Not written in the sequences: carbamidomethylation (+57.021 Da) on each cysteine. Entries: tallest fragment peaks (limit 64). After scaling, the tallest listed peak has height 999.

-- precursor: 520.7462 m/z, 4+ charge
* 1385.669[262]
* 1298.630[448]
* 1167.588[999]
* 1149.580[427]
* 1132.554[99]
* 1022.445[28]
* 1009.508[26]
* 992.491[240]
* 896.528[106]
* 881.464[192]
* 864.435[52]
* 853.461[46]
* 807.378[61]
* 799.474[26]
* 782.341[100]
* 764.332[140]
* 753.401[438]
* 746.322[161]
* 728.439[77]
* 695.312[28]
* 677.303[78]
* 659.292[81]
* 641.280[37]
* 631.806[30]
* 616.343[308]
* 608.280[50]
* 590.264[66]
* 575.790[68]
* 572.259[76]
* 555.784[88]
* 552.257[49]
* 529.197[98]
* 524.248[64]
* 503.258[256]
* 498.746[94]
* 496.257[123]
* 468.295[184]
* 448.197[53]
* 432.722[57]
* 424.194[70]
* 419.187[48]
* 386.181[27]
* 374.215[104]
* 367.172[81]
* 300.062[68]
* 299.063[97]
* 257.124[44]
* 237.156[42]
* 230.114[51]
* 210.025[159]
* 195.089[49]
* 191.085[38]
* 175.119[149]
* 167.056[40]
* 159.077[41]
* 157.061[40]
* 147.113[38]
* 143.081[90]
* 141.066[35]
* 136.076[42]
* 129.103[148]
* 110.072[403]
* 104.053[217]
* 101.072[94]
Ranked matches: {"TQHGPSSSMGTQQHLEQAR": "high"}
Error: +0.2 ppm; Matched intensity: 72%; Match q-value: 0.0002; Source protein: Transmembrane protein (ACA1_377750, L8GRR3); Position in protein: 37-55; Order taken from the database: T1-Q2, P5-S6, T11-Q12, Q17-A18
Assignments: 1167.588 -> y10; 1298.630 -> y11; 753.401 -> y6; 1149.580 -> y10-H2O; 110.072 -> imm. H; 616.343 -> y5; 1385.669 -> y12; 503.258 -> y4; 992.491 -> y8-NH3; 104.053 -> imm. M; 881.464 -> y7; 175.119 -> y1; 764.332 -> b8-H2O; 496.257 -> y8-H2O++; 374.215 -> y3; 782.341 -> b8; 101.072 -> imm. Q; 555.784 -> y9++; 367.172 -> b3; 677.303 -> b7-H2O; 424.194 -> b4; 575.790 -> y10-NH3++; 590.264 -> b6-H2O; 432.722 -> y7-NH3++; 864.435 -> y7-NH3; 230.114 -> b2; 608.280 -> b6; 195.089 -> int(HG); 257.124 -> int(QQ); 159.077 -> int(GT); 141.066 -> int(GT-H2O); 695.312 -> b7

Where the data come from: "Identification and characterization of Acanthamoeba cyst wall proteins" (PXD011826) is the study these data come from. Species sampled: Acanthamoeba castellanii str. Neff. Digested with trypsin.